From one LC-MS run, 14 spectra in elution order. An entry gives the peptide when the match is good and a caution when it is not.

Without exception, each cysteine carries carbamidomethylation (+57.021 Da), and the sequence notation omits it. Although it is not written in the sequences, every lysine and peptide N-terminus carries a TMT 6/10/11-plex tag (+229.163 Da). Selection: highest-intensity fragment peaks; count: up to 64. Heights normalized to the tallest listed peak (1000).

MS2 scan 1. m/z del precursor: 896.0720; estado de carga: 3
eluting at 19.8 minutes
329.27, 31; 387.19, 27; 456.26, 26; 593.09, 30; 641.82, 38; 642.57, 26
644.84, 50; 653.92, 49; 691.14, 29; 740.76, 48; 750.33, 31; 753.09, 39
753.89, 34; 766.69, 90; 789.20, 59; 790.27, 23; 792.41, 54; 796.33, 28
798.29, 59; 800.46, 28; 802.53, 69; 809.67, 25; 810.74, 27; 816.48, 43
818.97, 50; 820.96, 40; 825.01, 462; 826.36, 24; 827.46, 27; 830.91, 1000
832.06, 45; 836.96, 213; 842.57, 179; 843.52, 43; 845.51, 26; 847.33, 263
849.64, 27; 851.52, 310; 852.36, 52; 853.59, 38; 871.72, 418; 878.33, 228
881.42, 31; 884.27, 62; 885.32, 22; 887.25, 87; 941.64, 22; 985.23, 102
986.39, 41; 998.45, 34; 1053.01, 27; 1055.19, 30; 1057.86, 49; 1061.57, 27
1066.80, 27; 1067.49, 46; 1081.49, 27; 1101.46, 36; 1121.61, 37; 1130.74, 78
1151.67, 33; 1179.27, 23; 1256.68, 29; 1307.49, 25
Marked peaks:
m/z 387.19: y3 +PDR
m/z 887.25: y7
m/z 329.27: b1 +V
m/z 653.92: b10 2+
m/z 766.69: b12 2+ +PQ
m/z 998.45: b16 2+
m/z 1256.68: b20 2+
m/z 456.26: y4-H3PO4
m/z 641.82: y11-H3PO4 2+
m/z 842.57: y14-H2O 2+
m/z 1151.67: b9-H2O
m/z 1101.46: b18-H3PO4 2+
m/z 851.52: y14 2+ or b14-H3PO4 2+
Rank 1: VPAQCTVPSHPQST(+79.97)PVHS(+79.97)PDR
Probability: 70%
Next best: VPAQCTVPSHPQS(+79.97)TPVHS(+79.97)PDR (prob. 20%)
Taxon: Homo sapiens

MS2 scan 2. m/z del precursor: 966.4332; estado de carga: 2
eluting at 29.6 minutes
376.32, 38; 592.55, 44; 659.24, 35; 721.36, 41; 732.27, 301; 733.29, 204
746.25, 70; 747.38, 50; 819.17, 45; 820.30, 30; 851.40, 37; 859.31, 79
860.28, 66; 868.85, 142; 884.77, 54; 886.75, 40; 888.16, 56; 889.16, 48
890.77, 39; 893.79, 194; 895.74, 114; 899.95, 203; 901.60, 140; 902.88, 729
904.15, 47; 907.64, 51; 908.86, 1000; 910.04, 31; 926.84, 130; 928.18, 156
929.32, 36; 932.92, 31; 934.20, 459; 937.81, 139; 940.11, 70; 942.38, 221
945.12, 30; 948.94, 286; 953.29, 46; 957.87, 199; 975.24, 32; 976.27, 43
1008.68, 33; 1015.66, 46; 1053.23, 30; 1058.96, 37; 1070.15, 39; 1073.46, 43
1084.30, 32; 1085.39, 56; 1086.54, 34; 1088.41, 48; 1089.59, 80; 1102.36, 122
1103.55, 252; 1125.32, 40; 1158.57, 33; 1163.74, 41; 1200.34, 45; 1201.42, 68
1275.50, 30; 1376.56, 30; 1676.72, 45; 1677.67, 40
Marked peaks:
m/z 659.24: y5
m/z 746.25: y6 +S
m/z 859.31: y7 +I
m/z 1200.34: y10 +SSS(+79.97)
m/z 732.27: b5
m/z 819.17: b6 +S
m/z 1073.46: b8 +SS(+79.97)
m/z 928.18: y8-H3PO4
m/z 1102.36: y10-H3PO4
m/z 975.24: b8-H3PO4
m/z 1088.41: b9-H3PO4
m/z 820.30: b6 13C
m/z 929.32: y8-H3PO4 13C
Rank 1: TQTGDSSS(+79.97)ISSFSYR
Probability: 40%
Next best: TQTGDSS(+79.97)SISSFSYR (prob. 40%); TQTGDS(+79.97)SSISSFSYR (prob. 10%)
Taxon: Homo sapiens

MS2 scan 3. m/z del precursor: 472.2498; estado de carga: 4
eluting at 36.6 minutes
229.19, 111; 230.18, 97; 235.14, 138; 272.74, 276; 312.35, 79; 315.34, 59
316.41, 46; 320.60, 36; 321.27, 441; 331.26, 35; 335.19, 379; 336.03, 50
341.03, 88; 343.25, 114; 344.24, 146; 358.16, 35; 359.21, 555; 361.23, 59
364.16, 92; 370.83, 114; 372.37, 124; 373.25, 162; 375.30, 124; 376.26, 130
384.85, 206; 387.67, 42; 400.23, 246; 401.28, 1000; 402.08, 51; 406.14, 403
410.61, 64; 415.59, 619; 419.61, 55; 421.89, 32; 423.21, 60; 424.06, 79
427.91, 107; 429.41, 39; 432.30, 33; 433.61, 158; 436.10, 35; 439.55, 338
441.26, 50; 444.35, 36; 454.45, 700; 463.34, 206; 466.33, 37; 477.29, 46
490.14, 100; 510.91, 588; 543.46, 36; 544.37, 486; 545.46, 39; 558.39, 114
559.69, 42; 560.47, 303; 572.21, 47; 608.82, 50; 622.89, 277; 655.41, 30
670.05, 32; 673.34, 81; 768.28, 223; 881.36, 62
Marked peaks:
m/z 376.26: y1 +K
m/z 544.37: y3 +PA
m/z 272.74: y3 2+
m/z 673.34: y4 +E
m/z 454.45: y6 2+ +PH
m/z 510.91: y7 2+ +L
m/z 341.03: y7 3+
m/z 560.47: y8 2+ +V
m/z 608.82: y9 2+ +P
m/z 433.61: b6 2+
m/z 655.41: y4-H2O
m/z 572.21: b4-H3PO4
m/z 384.85: b6-H3PO4 2+
m/z 441.26: b7-H3PO4 2+
m/z 558.39: b9-H3PO4 2+
m/z 622.89: b10-H3PO4 2+
m/z 490.14: b7 2+ or b8-H3PO4 2+
m/z 545.46: y3 13C
Rank 1: SEGS(+79.97)PVLPHEPAK
Probability: 75%
Next best: S(+79.97)EGSPVLPHEPAK (prob. 25%)
Taxon: Homo sapiens

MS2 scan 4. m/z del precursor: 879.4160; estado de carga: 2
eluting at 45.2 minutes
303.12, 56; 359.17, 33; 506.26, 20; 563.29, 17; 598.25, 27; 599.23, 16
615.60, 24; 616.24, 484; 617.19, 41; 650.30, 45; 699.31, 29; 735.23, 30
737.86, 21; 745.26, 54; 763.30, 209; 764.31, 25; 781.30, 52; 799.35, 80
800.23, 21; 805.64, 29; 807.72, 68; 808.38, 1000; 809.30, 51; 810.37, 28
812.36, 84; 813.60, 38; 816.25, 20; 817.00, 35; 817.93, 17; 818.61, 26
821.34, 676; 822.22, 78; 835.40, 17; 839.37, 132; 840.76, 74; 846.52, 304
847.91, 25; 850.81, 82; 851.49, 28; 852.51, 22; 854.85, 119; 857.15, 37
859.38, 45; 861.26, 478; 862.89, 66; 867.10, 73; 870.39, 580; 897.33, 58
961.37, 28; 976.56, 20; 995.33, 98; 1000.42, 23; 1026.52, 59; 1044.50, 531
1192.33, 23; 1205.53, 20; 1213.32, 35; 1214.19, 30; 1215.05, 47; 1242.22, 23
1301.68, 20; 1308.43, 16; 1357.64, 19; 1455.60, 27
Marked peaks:
m/z 303.12: y2 +QR
m/z 616.24: y5 +PSE
m/z 995.33: y8 +PTT(+79.97)
m/z 359.17: b1 +E
m/z 506.26: b2 +F
m/z 563.29: b3 +G
m/z 650.30: b4 +S
m/z 763.30: b5 +L
m/z 961.37: b7 +PT
m/z 1455.60: b11
m/z 699.31: y6-H3PO4
m/z 897.33: y8-H3PO4
m/z 1301.68: y12-H3PO4
m/z 745.26: b5-H2O
m/z 1044.50: b8-H3PO4
m/z 1308.43: b10-H2O
m/z 1357.64: b11-H3PO4
m/z 735.23: a5
m/z 870.39: p-H2O 2+
m/z 617.19: y5 13C
m/z 764.31: b5 13C
Rank 1: EFGSLPTT(+79.97)PSEQR
Probability: 95%
Next best: nothing close
Modified residues: phosphorylation on T8; Calculated mass: 1756.8236 Da; Taxon: Homo sapiens

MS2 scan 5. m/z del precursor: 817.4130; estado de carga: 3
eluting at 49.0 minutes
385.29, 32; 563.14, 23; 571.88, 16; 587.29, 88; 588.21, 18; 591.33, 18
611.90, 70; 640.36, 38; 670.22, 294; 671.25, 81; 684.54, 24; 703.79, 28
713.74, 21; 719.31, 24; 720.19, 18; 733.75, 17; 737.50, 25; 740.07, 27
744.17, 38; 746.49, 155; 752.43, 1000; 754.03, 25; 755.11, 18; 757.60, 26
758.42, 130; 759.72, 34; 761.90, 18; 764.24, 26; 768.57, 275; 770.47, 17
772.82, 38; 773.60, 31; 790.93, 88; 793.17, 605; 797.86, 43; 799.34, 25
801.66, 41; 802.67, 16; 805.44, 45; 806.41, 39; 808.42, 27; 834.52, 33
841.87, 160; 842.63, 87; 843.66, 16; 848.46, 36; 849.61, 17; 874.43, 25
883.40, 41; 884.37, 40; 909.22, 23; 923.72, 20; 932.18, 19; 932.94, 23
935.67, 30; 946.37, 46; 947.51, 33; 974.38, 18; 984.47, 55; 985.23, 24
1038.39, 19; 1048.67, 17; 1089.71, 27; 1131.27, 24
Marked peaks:
m/z 385.29: y3 +PIR
m/z 752.43: y6 +TVS(+79.97)
m/z 946.37: y8 +PP
m/z 841.87: y13 2+
m/z 587.29: b3 +QND
m/z 768.57: b4 +T(+79.97)
m/z 670.22: b4-H3PO4
m/z 563.14: b6-H3PO4 2+
m/z 984.47: b14-H3PO4 2+
m/z 1089.71: b16-H3PO4 2+
m/z 793.17: y13-H3PO4 2+ or y12 2+
m/z 588.21: b3 13C
m/z 671.25: b4-H3PO4 13C
m/z 947.51: y8 13C
Rank 1: QNDT(+79.97)PKGPQPPTVS(+79.97)PIR
Probability: 90%
Next best: QNDT(+79.97)PKGPQPPT(+79.97)VSPIR (prob. 5%)
Modified residues: phosphorylation on T4 and phosphorylation on S14; Calculated mass: 2449.2173 Da; Taxon: Homo sapiens

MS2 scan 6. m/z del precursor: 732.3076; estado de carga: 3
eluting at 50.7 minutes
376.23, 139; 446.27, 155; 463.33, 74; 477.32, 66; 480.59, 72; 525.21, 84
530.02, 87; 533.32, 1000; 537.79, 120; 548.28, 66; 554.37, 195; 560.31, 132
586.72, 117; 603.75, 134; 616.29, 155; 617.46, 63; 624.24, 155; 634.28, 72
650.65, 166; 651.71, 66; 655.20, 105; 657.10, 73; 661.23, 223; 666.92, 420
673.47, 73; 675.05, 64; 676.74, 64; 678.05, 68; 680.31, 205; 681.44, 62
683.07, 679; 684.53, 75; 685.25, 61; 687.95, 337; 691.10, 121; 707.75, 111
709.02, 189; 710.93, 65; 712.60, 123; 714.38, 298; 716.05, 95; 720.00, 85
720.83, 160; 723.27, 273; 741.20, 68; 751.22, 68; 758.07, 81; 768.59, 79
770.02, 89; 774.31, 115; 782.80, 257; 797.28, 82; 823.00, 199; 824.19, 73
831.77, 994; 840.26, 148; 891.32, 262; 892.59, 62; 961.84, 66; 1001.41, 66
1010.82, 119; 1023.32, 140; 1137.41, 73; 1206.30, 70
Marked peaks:
m/z 533.32: y4
m/z 680.31: y5 +F
m/z 891.32: y7 +PN
m/z 446.27: y7 2+
m/z 530.02: y8 2+ +S(+79.97)
m/z 586.72: y9 2+ +N
m/z 616.29: b4
m/z 797.28: b5 +T(+79.97)
m/z 1023.32: b7 +PE
m/z 1137.41: b8 +N
m/z 831.77: b12 2+
m/z 1010.82: b15 2+ +PNF
m/z 537.79: y9-H3PO4 2+
m/z 741.20: y12-H3PO4 2+
m/z 560.31: b8-H2O 2+
m/z 603.75: b9-H3PO4 2+
m/z 782.80: b12-H3PO4 2+
m/z 823.00: b12-H2O 2+
m/z 961.84: b15-H3PO4 2+
m/z 617.46: b4 13C
m/z 681.44: y5 13C
Rank 1: SANNT(+79.97)PENS(+79.97)PNFPNFR
Probability: 98%
Next best: nothing close
Modified residues: phosphorylation on T5 and phosphorylation on S9; Calculated mass: 2193.9085 Da; Taxon: Homo sapiens

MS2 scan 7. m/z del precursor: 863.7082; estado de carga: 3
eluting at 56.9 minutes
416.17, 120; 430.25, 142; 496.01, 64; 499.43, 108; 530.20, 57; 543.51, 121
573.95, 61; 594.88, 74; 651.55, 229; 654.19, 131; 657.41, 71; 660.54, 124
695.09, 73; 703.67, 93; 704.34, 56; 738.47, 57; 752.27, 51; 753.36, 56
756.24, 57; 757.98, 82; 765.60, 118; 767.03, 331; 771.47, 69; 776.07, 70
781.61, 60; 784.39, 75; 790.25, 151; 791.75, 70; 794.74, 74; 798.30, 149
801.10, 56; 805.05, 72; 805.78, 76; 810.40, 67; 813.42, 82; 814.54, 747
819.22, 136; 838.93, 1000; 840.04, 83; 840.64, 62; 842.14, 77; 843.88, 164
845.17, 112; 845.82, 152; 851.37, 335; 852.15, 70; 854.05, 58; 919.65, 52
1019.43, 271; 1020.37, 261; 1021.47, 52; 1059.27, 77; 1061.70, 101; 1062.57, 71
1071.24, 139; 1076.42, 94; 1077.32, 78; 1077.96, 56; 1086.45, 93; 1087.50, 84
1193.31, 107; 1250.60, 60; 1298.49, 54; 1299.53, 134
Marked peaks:
m/z 416.17: y7 2+
m/z 530.20: y9 2+ +PM
m/z 840.64: b6
m/z 814.54: b13 2+
m/z 1086.45: b18 2+
m/z 813.42: y7-H2O
m/z 765.60: b13-H3PO4 2+
Rank 1: QQSVPAASSYDS(+79.97)PMPPSMEDR
Probability: 40%
Next best: QQS(+79.97)VPAASSYDSPMPPSMEDR (prob. 25%); QQSVPAASSY(+79.97)DSPMPPSMEDR (prob. 10%); QQSVPAAS(+79.97)SYDSPMPPSMEDR (prob. 10%)

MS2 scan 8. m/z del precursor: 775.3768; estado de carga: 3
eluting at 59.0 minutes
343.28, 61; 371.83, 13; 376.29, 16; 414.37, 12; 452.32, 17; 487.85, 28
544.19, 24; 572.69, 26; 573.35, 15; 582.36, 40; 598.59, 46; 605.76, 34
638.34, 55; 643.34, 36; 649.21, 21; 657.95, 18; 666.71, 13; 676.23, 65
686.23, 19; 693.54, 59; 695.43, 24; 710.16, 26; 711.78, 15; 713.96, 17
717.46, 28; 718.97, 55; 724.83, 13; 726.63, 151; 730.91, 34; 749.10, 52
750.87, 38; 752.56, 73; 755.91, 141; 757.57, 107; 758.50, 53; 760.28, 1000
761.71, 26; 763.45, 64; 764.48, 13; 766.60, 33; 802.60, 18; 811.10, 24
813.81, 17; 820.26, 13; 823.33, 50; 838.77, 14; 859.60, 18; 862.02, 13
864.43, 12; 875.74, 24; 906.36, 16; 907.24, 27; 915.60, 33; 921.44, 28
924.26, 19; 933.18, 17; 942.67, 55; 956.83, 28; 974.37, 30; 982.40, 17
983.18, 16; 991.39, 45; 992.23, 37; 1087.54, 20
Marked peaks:
m/z 343.28: y3 +PAR
m/z 921.44: y9
m/z 823.33: y9-H3PO4
Rank 1: APVAS(+79.97)PAALGSTATAS(+79.97)PAAPAR
Probability: 90%
Next best: nothing close
Modified residues: phosphorylation on S5 and phosphorylation on S16; Calculated mass: 2323.1177 Da; Taxon: Homo sapiens

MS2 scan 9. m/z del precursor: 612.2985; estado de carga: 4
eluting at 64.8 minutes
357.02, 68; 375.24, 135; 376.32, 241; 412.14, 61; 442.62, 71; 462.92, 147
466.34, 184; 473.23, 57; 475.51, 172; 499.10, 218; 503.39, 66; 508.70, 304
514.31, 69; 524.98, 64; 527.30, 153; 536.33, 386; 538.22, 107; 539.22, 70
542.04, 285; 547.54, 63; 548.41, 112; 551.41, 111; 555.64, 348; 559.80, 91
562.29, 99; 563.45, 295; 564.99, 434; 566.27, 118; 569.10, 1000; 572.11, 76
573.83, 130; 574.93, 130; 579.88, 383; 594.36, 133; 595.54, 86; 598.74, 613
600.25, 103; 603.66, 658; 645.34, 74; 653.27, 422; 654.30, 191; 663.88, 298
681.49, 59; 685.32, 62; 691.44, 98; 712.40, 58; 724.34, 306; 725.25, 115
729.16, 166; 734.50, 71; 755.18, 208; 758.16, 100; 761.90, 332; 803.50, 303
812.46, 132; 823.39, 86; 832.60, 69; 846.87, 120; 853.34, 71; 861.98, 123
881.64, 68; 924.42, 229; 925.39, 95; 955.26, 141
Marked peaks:
m/z 375.24: y3 +ISR
m/z 538.22: y4 +Y
m/z 653.27: y5 +D
m/z 724.34: y6 +A
m/z 823.39: y7 +V
m/z 412.14: y7 2+
m/z 924.42: y8 +T
m/z 832.60: y15 2+
m/z 555.64: y15 3+
m/z 663.88: b10 2+
m/z 712.40: b11 2+ +P
m/z 761.90: b12 2+ +V
m/z 812.46: b13 2+ +T
m/z 861.98: b14 2+ +V
m/z 955.26: b16 2+ +AD
m/z 572.11: b4-H3PO4
m/z 685.32: b5-H3PO4
m/z 803.50: b13-H2O 2+
m/z 654.30: y5 13C
m/z 725.25: y6 13C
m/z 925.39: y8 13C
Rank 1: TDGS(+79.97)ISGDRQPVTVADYISR
Probability: 70%
Next best: TDGSIS(+79.97)GDRQPVTVADYISR (prob. 25%)
Taxon: Homo sapiens

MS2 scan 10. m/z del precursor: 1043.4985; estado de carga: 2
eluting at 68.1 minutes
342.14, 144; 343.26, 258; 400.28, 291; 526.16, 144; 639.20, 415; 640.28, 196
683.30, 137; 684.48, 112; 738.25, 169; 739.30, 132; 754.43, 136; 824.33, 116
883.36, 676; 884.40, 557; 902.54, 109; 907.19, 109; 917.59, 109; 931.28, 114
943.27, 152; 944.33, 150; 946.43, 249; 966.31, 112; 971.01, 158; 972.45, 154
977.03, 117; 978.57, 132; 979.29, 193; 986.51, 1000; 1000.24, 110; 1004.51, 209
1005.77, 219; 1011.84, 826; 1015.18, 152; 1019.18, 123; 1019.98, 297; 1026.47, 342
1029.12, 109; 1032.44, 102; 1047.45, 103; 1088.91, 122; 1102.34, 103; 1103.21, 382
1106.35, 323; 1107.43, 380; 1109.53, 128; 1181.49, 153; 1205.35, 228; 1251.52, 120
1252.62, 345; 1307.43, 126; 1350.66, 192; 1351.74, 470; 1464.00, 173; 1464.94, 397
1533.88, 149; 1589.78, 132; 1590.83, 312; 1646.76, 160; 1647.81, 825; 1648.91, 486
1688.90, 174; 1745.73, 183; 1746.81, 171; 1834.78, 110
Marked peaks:
m/z 342.14: y3 +GEH
m/z 1106.35: y10
m/z 343.26: b1 +L
m/z 683.30: b5
m/z 754.43: b6 +A
m/z 883.36: b7 +E
m/z 1109.53: b9 +PE
m/z 1251.52: b11 +AA
m/z 1350.66: b12 +V
m/z 1464.00: b13 +I
m/z 1646.76: y16 or b15-H3PO4
Rank 1: LPATAAEPEAAVIS(+79.97)NGEH
Probability: 99%
Next best: nothing close
Modified residues: phosphorylation on S14; Calculated mass: 2084.9983 Da; Taxon: Homo sapiens

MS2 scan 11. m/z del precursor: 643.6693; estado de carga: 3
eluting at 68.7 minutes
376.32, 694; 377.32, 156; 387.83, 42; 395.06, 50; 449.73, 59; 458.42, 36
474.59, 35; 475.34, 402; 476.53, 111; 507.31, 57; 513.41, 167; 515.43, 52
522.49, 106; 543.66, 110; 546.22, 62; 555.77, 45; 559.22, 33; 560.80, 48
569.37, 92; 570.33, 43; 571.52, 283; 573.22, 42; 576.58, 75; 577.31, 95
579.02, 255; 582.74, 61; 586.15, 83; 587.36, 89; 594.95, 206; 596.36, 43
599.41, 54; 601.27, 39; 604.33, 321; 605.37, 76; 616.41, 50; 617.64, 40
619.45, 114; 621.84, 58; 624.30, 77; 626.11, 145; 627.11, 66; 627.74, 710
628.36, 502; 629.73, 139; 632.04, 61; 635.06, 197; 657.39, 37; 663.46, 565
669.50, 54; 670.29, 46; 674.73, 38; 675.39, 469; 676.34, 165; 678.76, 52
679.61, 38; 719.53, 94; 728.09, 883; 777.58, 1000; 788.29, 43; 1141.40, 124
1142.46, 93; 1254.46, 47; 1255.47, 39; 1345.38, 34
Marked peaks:
m/z 376.32: y1 +K
m/z 475.34: y2 +V
m/z 604.33: y3 +E
m/z 675.39: y4 +A
m/z 559.22: b3 +DIT
m/z 1141.40: b8
m/z 571.52: b8 2+
m/z 1254.46: b9 +I
m/z 627.74: b9 2+
m/z 663.46: b10 2+ +A
m/z 728.09: b11 2+ +E
m/z 777.58: b12 2+ +V
m/z 587.36: y3-NH3
m/z 657.39: y4-H2O
m/z 522.49: b8-H3PO4 2+
m/z 579.02: b9-H3PO4 2+
m/z 678.76: b11-H3PO4 2+
m/z 377.32: y1 13C
m/z 476.53: y2 13C
m/z 605.37: y3 13C
m/z 676.34: y4 13C
m/z 1142.46: b8 13C
m/z 1255.47: b9 13C
Rank 1: DITT(+79.97)SADQIAEVK
Probability: 50%
Next best: DITTS(+79.97)ADQIAEVK (prob. 35%); DIT(+79.97)TSADQIAEVK (prob. 10%)
Taxon: Homo sapiens

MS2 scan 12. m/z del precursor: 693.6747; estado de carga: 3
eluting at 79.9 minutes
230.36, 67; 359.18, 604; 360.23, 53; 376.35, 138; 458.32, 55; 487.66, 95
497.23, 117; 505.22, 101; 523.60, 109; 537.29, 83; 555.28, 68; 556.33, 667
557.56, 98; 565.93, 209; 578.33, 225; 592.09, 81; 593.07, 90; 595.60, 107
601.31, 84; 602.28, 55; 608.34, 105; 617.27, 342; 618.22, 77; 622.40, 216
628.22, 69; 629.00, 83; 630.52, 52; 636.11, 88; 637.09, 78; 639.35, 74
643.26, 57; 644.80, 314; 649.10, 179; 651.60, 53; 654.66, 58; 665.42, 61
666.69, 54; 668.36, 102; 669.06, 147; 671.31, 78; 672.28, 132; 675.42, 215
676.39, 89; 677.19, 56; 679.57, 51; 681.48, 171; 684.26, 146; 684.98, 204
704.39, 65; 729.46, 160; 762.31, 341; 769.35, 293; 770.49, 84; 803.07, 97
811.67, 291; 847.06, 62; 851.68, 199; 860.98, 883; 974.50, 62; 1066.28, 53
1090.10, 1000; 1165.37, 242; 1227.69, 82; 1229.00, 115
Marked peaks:
m/z 359.18: y3 +PSR
m/z 458.32: y4 +V
m/z 668.36: y6 +PL
m/z 769.35: y7 +T
m/z 565.93: y10 2+ +PPS(+79.97)
m/z 762.31: y13 2+ +PDT(+79.97)
m/z 556.33: b3 +NVI
m/z 860.98: b13 2+
m/z 811.67: b12 2+ or b13-H3PO4 2+
m/z 360.23: y3 13C
m/z 770.49: y7 13C
Rank 1: NVIPDT(+79.97)PPS(+79.97)TPLVPSR
Probability: 55%
Next best: NVIPDT(+79.97)PPST(+79.97)PLVPSR (prob. 35%)
Taxon: Homo sapiens

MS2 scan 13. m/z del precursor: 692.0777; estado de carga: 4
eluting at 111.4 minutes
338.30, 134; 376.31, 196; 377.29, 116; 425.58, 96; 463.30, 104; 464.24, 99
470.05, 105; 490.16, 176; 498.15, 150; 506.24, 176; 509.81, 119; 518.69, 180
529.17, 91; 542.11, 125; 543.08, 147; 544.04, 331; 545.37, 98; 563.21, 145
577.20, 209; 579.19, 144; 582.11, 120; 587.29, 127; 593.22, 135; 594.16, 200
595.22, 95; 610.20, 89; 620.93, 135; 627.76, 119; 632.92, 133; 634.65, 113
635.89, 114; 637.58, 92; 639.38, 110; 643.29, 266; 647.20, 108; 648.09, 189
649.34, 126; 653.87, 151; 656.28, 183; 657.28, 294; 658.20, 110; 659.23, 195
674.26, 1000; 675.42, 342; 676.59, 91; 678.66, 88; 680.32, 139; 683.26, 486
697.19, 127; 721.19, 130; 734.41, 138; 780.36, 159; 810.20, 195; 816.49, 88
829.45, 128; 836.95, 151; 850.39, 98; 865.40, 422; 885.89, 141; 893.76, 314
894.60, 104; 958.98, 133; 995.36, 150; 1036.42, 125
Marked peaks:
m/z 338.30: y2 +YR
m/z 582.11: y4 +ED
m/z 697.19: y5 +D
m/z 810.20: y6 +L
m/z 995.36: y8 +GQ
m/z 893.76: y15 2+
m/z 506.24: b2 +YI
m/z 593.22: b3 +S
m/z 850.39: b5 +QE
m/z 1036.42: b7 +EG
m/z 829.45: b12 2+
m/z 885.89: b13 2+ +L
m/z 780.36: b12-H3PO4 2+
m/z 836.95: b13-H3PO4 2+
m/z 865.40: y14 2+ or b14-H3PO4 2+
Rank 1: YISQEEGPLS(+79.97)PFLGQLDEDYR
Probability: 99%
Next best: nothing close
Modified residues: phosphorylation on S10; Calculated mass: 2764.2836 Da; Taxon: Homo sapiens

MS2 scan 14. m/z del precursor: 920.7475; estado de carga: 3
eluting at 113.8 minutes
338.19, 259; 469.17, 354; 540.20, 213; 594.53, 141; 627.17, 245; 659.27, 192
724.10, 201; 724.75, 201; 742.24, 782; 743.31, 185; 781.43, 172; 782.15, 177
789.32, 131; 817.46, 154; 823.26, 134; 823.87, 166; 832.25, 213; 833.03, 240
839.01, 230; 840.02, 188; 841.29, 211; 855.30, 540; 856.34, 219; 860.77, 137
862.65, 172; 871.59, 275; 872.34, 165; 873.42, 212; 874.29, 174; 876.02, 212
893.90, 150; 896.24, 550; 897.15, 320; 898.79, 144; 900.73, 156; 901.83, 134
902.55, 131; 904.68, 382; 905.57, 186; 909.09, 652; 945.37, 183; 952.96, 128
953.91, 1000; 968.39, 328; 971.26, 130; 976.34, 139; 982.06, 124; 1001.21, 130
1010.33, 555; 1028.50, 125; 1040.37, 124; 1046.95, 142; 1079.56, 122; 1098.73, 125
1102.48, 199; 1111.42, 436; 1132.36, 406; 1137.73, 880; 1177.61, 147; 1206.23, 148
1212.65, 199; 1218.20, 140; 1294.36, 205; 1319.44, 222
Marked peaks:
m/z 338.19: y2 +YR
m/z 469.17: y3 +M
m/z 540.20: y4 +A
m/z 627.17: y5 +S
m/z 742.24: y6 +D
m/z 855.30: y7 +L
m/z 968.39: y8 +I
m/z 971.26: b6
m/z 724.75: b10 2+
m/z 832.25: b12 2+ +DT
m/z 953.91: b14 2+ +EI
m/z 1010.33: b15 2+ +L
m/z 1111.42: b17 2+ +DS
m/z 873.42: b6-H3PO4
m/z 1040.37: b7-H2O
m/z 823.26: b12-H2O 2+
m/z 904.68: b14-H3PO4 2+
m/z 1137.73: b18-H2O 2+
m/z 743.31: y6 13C
m/z 856.34: y7 13C
Rank 1: S(+79.97)PSQDFSFIEDTEILDSAMYR
Probability: 50%
Next best: SPS(+79.97)QDFSFIEDTEILDSAMYR (prob. 35%)
Taxon: Homo sapiens

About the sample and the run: The sample material stems from Homo sapiens. Sample details: strain: HEK293T; material: cells; extract: phosphopeptide enrichment (Fe-NTA); fraction: 4. The enzyme used for digestion was trypsin. Fragment spectra were generated by CID and measured on Orbitrap Fusion Lumos. MS2 resolution: low (0.5 m/z tolerance).